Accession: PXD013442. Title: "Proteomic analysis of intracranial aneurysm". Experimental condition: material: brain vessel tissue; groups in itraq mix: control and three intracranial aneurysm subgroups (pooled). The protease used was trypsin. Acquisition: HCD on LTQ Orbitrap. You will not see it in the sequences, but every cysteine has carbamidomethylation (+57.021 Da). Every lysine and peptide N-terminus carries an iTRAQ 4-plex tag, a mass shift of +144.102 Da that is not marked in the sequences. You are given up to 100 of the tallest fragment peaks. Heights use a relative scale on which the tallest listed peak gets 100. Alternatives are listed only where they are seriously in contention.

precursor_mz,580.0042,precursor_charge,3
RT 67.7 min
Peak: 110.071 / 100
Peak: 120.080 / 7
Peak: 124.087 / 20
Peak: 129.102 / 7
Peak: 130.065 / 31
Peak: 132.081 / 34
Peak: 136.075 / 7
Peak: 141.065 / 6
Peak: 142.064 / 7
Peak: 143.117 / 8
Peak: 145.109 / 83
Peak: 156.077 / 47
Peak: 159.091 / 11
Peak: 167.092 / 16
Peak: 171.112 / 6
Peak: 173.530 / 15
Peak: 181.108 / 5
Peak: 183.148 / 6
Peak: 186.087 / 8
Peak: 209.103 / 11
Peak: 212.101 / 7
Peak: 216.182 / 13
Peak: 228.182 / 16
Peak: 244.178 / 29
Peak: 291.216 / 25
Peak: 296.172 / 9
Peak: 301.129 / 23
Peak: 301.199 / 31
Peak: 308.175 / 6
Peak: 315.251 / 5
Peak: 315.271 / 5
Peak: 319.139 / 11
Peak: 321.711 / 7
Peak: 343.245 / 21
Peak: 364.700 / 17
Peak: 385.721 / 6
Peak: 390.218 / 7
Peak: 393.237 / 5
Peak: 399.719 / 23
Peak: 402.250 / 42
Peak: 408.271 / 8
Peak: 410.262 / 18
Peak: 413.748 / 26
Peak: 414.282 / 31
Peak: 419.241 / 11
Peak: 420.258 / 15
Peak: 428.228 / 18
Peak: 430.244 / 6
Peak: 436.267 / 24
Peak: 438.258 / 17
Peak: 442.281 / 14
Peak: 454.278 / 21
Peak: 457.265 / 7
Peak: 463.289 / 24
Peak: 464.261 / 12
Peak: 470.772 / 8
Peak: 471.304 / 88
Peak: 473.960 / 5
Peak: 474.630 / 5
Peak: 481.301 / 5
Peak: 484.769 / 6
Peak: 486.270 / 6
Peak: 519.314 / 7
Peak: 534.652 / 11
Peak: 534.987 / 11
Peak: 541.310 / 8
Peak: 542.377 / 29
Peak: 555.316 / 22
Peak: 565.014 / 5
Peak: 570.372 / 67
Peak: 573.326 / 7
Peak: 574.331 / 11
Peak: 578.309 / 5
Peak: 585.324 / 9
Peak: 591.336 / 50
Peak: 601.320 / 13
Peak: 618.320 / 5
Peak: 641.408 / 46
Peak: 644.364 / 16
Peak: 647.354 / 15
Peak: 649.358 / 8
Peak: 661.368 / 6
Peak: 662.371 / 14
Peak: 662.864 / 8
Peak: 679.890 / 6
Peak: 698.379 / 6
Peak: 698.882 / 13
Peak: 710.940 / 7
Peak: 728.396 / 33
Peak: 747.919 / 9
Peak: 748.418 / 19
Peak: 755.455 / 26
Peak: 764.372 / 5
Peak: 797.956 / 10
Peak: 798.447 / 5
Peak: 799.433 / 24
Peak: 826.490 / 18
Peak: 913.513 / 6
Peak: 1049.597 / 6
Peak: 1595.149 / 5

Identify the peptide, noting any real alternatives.
VVAGVANALAHKYH
Reliability: 99%

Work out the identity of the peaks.
110.07 is imm. H, 136.08 is imm. Y, 143.12 is int VA-CO, 145.11 is cleaved tag, 156.08 is y1, 171.11 is int VA, 181.11 is int AH-CO, 186.09 is int AN, 209.10 is int AH, 216.18 is a1, 244.18 is b1, 296.17 is y3(2+), 301.13 is y2-H2O, 315.25 is a2, 319.14 is y2, 343.25 is b2, 364.70 is y4(2+), 408.27 is int KY-CO, 410.26 is int HK, 414.28 is b3, 436.27 is int KY, 471.30 is b4, 481.30 is int AHK, 542.38 is a5, 570.37 is b5, 573.33 is y3-H2O, 591.34 is y3, 641.41 is b6, 644.36 is int AHKY, 662.86 is y11(2+), 698.38 is y12(2+), 728.40 is y4, 747.92 is y13(2+), 755.46 is b7, 799.43 is y5, 826.49 is b8

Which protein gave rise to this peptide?
Hemoglobin subunit delta (HBD, P02042), residues 134 to 147 (not unique: other genes encoding it, 1).

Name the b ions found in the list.
b1, b2, b3, b4, b5, b6, b7 and b8.